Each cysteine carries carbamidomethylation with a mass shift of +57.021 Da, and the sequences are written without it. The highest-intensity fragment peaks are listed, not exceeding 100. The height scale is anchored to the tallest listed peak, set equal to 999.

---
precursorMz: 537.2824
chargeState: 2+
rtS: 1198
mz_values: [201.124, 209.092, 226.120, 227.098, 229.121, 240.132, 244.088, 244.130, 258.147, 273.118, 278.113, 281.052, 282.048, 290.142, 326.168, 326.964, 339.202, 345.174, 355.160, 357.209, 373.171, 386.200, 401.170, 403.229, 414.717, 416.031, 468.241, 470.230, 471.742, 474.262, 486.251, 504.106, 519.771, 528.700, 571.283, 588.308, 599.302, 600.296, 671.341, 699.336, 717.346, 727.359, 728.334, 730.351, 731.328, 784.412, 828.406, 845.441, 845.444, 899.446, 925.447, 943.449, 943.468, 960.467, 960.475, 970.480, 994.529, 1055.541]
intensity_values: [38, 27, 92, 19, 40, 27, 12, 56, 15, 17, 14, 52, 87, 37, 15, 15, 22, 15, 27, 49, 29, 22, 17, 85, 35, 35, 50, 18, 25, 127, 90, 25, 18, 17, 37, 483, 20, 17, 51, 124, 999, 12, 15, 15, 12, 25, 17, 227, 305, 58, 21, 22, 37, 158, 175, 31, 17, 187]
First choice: LDKENALDR (confidence 50%); alternatively LDKENAIDR (confidence 50%)
The I/L forms fit the peaks equally well.
Neutral mass: 1072.550 Da
Identified fragments (first sequence):
a2 201.124
b2 229.121
int. DK 244.130
y2-NH3 273.118
y2 290.142
b3-H2O 339.202
int. DKE-H2O 355.160
b3 357.209
int. DKE 373.171
y3-NH3 386.200
y3 403.229
y7-NH3 2+ 414.717
b4-H2O 468.241
y8-H2O 2+ 471.742
y4 474.262
b4 486.251
y5-NH3 571.283
y5 588.308
b5 600.296
b6 671.341
y6-H2O 699.336
y6 717.346
b7 784.412
y7-NH3 828.406
y7 845.444
b8 899.446
y8-NH3 943.449
y8 960.475

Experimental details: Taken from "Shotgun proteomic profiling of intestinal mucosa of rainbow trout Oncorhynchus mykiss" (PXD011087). The sample analysed here came from Oncorhynchus mykiss. Conditions of this sample: material: posterior intestinal mucosa; treatment: mock exposure (sterile tryptic soya broth); time: 3 days post exposure; extract: FASP tryptic digest. Protease for the digest: trypsin. Data acquired on TripleTOF 5600.